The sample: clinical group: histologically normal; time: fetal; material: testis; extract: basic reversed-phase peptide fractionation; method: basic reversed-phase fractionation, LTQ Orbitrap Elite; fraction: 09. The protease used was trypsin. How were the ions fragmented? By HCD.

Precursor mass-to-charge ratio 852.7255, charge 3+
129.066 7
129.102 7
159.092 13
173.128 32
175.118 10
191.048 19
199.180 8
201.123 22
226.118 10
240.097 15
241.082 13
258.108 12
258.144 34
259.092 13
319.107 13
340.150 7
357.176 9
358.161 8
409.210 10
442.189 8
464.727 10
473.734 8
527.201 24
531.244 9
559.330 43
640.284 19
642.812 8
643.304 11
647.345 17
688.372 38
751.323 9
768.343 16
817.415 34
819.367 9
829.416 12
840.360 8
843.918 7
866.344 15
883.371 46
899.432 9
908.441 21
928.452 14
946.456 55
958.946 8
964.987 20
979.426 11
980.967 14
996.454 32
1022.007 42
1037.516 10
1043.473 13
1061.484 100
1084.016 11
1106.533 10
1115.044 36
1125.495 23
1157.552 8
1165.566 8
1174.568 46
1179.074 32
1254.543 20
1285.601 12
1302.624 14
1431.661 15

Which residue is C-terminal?
K, lysine.

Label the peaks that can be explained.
{"129.066": "int. GA", "129.102": "y1-H2O", "191.048": "b1", "240.097": "int. EQ-H2O", "241.082": "int. EE-H2O", "258.108": "int. EQ", "258.144": "y2-NH3", "259.092": "int. EE", "319.107": "b2", "340.150": "int. DLE-H2O", "357.176": "int. IQD", "358.161": "int. DLE", "409.210": "y7++", "442.189": "b7++", "464.727": "y8-H2O++", "473.734": "y8++", "527.201": "b4", "531.244": "y9++", "559.330": "y5", "640.284": "b5", "642.812": "y11-H2O++", "643.304": "y11-NH3++", "688.372": "y6", "751.323": "b6-NH3", "768.343": "b6", "817.415": "y7", "819.367": "b7-CH4SO", "866.344": "b7-NH3", "883.371": "b7", "928.452": "y8-H2O", "946.456": "y8", "958.946": "y16++", "979.426": "b8-NH3", "996.454": "b8", "1043.473": "y9-H2O", "1061.484": "y9", "1084.016": "y18++", "1125.495": "b9", "1174.568": "y10", "1254.543": "b10", "1285.601": "y11-NH3", "1302.624": "y11", "1431.661": "y12"}

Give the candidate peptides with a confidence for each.
- [+43.0058]-M[+15.9949]QAHIQDLEEQLDEEEGARQK (0.99)

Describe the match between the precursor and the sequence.
The m/z should be 852.7259 in theory, so the error is -0.4 ppm.

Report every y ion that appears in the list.
y5, y6, y7, y8, y9, y10, y11, y12, y16 and y18.

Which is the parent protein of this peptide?
Myosin-10 (MYH10, P35580), residues 948 to 968.